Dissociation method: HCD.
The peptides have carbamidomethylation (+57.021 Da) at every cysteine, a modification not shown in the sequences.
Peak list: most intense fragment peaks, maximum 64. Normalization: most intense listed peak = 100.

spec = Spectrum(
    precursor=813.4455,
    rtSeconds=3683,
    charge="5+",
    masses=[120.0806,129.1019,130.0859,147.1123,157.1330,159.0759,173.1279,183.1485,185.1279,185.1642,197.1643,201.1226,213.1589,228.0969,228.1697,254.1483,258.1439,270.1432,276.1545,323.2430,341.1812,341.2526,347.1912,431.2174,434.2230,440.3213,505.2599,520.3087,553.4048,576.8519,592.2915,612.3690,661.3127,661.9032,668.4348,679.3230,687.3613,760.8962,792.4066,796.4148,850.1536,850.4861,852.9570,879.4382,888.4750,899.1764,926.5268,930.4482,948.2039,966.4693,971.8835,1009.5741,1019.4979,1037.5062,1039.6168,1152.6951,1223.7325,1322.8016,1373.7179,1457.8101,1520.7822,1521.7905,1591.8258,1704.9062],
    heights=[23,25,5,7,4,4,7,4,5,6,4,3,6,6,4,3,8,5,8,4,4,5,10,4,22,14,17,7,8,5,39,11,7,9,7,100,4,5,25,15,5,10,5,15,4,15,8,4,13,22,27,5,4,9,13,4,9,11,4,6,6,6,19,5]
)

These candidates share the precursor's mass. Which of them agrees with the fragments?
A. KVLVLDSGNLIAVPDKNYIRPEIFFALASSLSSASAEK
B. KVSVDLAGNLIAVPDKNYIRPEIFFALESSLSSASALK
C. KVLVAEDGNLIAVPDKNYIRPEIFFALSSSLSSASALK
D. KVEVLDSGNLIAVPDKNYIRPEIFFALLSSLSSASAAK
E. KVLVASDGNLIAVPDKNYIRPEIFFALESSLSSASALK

Answer: A (KVLVLDSGNLIAVPDKNYIRPEIFFALASSLSSASAEK). Number of matched b and y ions: 30 for A, 2 for B, 9 for C, 2 for D and 4 for E.

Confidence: 99%
Interpreted peaks:
147.11 y(1)
276.15 y(2)
347.19 y(3)
434.22 y(4)
505.26 y(5)
592.29 y(6)
679.32 y(7)
792.41 y(8)
879.44 y(9)
966.47 y(10)
1037.51 y(11)
228.17 b(2)
341.25 b(3)
440.32 b(4)
553.40 b(5)
668.43 b(6)
926.53 b(9)
1039.62 b(10)
520.31 b(10)++
1152.70 b(11)
576.85 b(11)++
1223.73 b(12)
612.37 b(12)++
1322.80 b(13)
661.90 b(13)++
850.15 b(23)+++
899.18 b(24)+++
948.20 b(25)+++
971.88 b(26)+++
1009.57 b(27)+++
129.10 y(1)-H2O
130.09 y(1)-NH3
258.14 y(2)-H2O
661.31 y(7)-H2O
431.22 y(9)-H2O++
1019.50 y(11)-H2O
323.24 b(3)-H2O
157.13 internal-IA-CO
159.08 internal-AS
173.13 internal-SL-CO
185.13 internal-IA
185.16 internal-VL-CO
201.12 internal-SL
213.16 internal-VL
341.18 internal-PDK
120.08 F immonium
850.49 b(23)+++ iso1